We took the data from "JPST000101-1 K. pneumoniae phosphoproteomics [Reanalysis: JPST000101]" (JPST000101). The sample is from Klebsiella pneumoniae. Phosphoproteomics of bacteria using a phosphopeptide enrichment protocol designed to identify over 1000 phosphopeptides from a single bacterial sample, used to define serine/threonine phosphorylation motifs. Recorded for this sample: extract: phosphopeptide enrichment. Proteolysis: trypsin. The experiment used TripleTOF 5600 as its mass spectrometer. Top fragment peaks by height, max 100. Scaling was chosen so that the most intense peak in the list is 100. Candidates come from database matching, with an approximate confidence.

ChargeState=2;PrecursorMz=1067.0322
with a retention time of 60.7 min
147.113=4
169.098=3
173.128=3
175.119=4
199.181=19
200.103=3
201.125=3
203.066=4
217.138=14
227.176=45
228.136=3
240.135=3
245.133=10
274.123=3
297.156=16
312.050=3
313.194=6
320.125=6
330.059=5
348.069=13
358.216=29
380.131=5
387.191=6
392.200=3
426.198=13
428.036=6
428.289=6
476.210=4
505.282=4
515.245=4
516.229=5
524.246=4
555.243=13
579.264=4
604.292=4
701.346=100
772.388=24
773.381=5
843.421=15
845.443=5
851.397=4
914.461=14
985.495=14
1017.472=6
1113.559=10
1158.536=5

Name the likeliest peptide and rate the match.
#1 LIMIFDSAEGAAAAAPAQEEK (confident, 99%)

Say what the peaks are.
147.113 -> y1 | 604.292 -> y5 | 701.346 -> y6 | 772.388 -> y7 | 843.421 -> y8 | 914.461 -> y9 | 985.495 -> y10 | 1113.559 -> y12 | 227.176 -> b2 | 358.216 -> b3 | 387.191 -> y3-H2O | 515.245 -> y4-H2O | 516.229 -> y4-NH3 | 199.181 -> a2 | 169.098 -> internal AP | 200.103 -> internal AQ | 203.066 -> internal DS | 217.138 -> internal IM-CO | 240.135 -> internal AAP | 245.133 -> internal IM | 297.156 -> internal PAQ | 392.200 -> internal MIF | 426.198 -> internal PAQE | 505.282 -> internal IMIF | 555.243 -> internal PAQEE

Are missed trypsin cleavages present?
No missed sites.